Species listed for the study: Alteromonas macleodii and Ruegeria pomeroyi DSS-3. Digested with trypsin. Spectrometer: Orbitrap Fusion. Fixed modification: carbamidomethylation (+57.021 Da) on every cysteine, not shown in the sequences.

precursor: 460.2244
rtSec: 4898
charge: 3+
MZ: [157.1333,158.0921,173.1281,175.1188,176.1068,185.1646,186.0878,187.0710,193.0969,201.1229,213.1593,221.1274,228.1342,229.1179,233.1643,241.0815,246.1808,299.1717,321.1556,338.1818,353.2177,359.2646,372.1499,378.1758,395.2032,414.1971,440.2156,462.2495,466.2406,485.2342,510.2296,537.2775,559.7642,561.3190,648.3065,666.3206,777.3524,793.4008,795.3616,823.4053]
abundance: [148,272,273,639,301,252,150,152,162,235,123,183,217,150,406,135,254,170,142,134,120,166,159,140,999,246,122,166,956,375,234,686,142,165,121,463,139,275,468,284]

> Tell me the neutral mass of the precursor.
The neutral mass is 1377.651 Da, from (m/z − 1.00728) × 3.

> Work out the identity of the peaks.
y1 175.12 | y2 338.18 | y3 395.20 | y4 466.24 | y5 537.28 | y6 666.32 | y7 795.36 | b2 187.07 | b4 414.20 | b5 485.23 | y1-NH3 158.09 | y2-NH3 321.16 | y3-NH3 378.18 | y6-H2O 648.31 | y7-H2O 777.35 | NA internal 186.09 | DL-CO internal 201.12 | LN internal 228.13 | DL internal 229.12 | LNA internal 299.17

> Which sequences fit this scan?
1) ADLNAVEEAAGYR (confidence 0.99)

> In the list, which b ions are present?
b2, b4 and b5.

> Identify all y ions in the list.
y1, y2, y3, y4, y5, y6 and y7.